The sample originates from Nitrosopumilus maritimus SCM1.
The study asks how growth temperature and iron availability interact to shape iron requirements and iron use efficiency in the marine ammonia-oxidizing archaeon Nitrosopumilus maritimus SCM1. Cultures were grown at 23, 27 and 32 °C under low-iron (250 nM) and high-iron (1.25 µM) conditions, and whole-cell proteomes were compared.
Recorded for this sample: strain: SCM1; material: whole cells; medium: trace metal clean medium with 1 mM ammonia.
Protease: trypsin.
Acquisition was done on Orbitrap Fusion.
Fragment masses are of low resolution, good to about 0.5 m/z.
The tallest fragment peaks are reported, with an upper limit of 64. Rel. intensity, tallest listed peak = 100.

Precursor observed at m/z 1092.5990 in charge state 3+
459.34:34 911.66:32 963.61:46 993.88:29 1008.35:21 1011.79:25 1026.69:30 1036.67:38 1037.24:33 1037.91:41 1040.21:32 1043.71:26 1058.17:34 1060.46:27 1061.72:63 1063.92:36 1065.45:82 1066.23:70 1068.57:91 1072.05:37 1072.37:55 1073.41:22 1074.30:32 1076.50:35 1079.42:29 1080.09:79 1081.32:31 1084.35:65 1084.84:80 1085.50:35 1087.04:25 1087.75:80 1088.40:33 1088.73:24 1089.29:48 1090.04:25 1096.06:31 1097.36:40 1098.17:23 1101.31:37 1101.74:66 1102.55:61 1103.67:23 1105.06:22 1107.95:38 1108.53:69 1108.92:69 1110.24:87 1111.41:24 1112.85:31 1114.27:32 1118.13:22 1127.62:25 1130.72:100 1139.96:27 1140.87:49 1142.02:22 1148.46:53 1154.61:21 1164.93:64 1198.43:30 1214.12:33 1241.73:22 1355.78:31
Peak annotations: y4 459.34; y8 911.66; y10 +EN 1154.61; y11 +S 1241.73; y12 +N 1355.78; y20^2+ 1087.75; b20^2+ 1061.72
Shortlist:
* FDLSNSPDLLPPLTILALNSENPIEIVNVK 60%